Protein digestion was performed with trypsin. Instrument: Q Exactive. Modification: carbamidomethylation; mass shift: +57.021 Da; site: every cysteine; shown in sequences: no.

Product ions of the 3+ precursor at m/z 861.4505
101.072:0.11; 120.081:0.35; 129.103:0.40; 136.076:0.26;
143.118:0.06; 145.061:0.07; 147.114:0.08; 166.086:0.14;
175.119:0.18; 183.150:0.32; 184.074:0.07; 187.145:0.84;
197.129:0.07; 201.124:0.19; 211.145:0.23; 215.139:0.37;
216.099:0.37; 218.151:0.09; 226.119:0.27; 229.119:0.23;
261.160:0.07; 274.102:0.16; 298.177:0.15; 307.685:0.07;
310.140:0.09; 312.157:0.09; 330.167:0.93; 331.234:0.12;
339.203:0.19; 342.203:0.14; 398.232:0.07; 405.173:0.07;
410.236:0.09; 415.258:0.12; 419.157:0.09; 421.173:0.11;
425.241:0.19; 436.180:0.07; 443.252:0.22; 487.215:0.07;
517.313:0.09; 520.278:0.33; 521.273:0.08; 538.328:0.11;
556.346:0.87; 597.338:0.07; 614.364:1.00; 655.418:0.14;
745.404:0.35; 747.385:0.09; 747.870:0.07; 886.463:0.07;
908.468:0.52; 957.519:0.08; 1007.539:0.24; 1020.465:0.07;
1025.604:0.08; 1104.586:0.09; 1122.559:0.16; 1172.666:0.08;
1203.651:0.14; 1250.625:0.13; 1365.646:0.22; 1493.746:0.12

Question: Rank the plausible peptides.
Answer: TLDLLFSGEIKDQDVYMPTAGLR
Probability: 90%

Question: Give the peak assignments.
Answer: {"101.072": "imm. Q", "120.081": "imm. F", "136.076": "imm. Y", "145.061": "int. SG", "175.119": "y1", "187.145": "a2", "197.129": "b2-H2O", "201.124": "int. LD-CO", "215.139": "b2", "229.119": "int. LD", "261.160": "int. LF", "274.102": "int. SGE", "307.685": "y6^2", "312.157": "b3-H2O", "330.167": "b3", "342.203": "int. LDL", "415.258": "a4", "421.173": "int. FSGE", "425.241": "b4-H2O", "443.252": "b4", "487.215": "int. KDQD", "517.313": "y5", "538.328": "b5-H2O", "597.338": "y6-NH3", "614.364": "y6", "745.404": "y7", "747.385": "y13^2", "908.468": "y8", "1007.539": "y9", "1122.559": "y10", "1250.625": "y11", "1365.646": "y12", "1493.746": "y13"}

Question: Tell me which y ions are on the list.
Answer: y1, y5, y6, y7, y8, y9, y10, y11, y12 and y13.